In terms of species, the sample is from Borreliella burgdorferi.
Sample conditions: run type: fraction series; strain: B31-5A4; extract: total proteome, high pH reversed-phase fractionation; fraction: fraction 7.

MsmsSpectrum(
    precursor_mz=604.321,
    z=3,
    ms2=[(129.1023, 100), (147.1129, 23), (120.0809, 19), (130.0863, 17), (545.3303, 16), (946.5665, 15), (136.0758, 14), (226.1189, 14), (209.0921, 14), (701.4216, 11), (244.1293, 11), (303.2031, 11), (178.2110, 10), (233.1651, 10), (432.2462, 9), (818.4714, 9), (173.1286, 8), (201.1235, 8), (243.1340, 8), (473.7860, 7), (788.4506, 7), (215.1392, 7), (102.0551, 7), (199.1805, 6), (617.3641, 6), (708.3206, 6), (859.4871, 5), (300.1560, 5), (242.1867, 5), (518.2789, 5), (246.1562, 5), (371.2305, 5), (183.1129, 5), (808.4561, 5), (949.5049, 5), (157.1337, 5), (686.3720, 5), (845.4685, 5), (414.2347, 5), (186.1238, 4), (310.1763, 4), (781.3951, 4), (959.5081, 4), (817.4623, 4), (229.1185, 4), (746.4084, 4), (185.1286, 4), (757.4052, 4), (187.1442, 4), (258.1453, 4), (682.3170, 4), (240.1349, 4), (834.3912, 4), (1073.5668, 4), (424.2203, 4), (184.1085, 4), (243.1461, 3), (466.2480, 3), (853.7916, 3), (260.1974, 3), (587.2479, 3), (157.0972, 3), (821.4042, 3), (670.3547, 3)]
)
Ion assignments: no ion series assigned
Hits: not identified
Observed mass: 1809.941 Da